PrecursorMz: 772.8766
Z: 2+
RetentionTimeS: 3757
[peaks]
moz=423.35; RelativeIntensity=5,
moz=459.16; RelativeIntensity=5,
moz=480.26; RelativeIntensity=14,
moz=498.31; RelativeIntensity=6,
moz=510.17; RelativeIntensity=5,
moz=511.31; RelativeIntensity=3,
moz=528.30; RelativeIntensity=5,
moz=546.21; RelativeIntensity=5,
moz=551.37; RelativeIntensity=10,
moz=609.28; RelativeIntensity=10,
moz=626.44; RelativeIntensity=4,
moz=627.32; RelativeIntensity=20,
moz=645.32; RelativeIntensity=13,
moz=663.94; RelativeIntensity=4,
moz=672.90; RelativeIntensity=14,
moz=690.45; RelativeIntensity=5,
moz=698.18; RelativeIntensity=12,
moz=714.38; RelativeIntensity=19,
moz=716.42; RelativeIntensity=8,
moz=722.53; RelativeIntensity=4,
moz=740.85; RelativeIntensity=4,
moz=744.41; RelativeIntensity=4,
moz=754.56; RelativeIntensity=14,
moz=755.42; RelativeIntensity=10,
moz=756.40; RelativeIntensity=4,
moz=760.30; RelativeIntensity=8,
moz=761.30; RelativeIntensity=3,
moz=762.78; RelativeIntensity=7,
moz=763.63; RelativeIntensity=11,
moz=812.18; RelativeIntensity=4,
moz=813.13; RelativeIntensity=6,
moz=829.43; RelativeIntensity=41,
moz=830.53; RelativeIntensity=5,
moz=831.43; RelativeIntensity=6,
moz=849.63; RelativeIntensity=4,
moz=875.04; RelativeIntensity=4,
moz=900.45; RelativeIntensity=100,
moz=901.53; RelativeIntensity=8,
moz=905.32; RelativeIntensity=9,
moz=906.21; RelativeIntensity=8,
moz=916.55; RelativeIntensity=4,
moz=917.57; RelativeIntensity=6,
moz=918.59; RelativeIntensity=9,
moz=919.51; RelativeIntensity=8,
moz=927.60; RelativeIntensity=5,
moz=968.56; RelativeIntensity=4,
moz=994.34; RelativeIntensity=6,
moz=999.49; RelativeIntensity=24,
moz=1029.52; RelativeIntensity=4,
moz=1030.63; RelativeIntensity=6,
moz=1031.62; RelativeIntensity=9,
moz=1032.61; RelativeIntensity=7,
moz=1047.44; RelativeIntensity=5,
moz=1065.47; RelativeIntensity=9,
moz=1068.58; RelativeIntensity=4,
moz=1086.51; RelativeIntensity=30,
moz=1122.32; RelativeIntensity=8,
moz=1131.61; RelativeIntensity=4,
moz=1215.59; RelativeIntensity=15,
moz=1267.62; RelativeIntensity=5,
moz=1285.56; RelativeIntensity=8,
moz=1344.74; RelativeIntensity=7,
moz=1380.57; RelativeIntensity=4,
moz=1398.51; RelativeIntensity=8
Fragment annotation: 423.35 y3 +YLK, 480.26 y4 +G, 551.37 y5 +A, 714.38 y6 +Y, 829.43 y7 +D, 900.45 y8 +A, 999.49 y9 +V, 1086.51 y10 +S, 1215.59 y11 +E, 1344.74 y12 +E, 672.90 y12(2+), 459.16 b4, 546.21 b5 +S, 645.32 b6 +V, 716.42 b7 +A, 831.43 b8 +D, 994.34 b9 +Y, 1065.47 b10 +A, 1285.56 b12 +GY, 1398.51 b13 +L, 1068.58 y10-H2O, 528.30 b5-H2O, 627.32 b6-H2O, 1047.44 b10-H2O, 1267.62 b12-H2O, 1380.57 b13-H2O, 830.53 y7 isotope, 901.53 y8 isotope
First choice: SLEESVADYAGYLK
Est. probability: 99%
Monoisotopic mass: 1543.7406 Da | Precursor mass error: -1.3 ppm | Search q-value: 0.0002 | Residues the ladder does not order: S1-L2

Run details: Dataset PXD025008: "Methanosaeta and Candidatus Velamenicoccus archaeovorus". Conditions of this sample: run type: fraction series; organism: Methanosaeta and Candidatus Velamenicoccus archaeovorus (enrichment culture); material: cells; medium: methanogenic medium with limonene as carbon source; extract: 10 000 S pellet (10kS cells); fraction: gel slice 02. Protease used: trypsin. The instrument in this experiment was LTQ Orbitrap Velos; ions were fragmented by CID. Low-resolution MS/MS; allow 0.5 m/z on fragment masses.